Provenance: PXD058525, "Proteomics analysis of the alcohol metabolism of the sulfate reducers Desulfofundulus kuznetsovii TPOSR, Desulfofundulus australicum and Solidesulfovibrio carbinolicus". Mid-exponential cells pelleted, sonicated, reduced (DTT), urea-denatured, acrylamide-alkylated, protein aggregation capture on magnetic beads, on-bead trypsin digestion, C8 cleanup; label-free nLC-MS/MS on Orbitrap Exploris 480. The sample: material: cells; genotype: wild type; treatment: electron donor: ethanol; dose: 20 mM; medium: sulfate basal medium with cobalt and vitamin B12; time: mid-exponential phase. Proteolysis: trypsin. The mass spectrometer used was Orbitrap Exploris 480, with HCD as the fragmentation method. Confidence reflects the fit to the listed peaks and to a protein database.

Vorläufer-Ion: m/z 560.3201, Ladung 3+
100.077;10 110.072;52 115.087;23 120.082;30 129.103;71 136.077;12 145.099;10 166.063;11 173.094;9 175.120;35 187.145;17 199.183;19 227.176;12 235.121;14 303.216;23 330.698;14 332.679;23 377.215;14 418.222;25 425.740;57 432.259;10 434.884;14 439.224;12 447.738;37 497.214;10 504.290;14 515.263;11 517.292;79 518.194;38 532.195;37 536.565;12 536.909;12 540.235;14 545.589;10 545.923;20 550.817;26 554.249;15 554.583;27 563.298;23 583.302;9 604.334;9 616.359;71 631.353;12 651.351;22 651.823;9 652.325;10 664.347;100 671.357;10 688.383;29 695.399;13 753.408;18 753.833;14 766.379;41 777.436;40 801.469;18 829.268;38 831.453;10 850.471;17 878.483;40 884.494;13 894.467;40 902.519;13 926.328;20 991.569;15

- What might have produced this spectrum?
    AAFKNGVLTITMEKR (near certain, 99%)

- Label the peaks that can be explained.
  115.09 → a2
120.08 → F immonium
175.12 → y1
303.22 → y2
332.68 → y5(2+)
432.26 → y3
515.26 → b5-NH3
563.30 → y4
631.35 → y11(2+)
664.35 → y5
671.36 → b7-NH3
688.38 → b7
695.40 → y12(2+)
777.44 → y6
801.47 → b8
878.48 → y7
884.49 → b9-H2O
902.52 → b9
991.57 → y8

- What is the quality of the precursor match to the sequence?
  m/z (calc) = 560.3151; error = +8.8 ppm.

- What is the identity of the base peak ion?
  m/z 664.347 is identified as y5, representing the last 5 residues (TMEKR), charge 1+.

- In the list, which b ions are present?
  b7, b8 and b9.

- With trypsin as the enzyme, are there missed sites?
  2 found, after K4 and K14.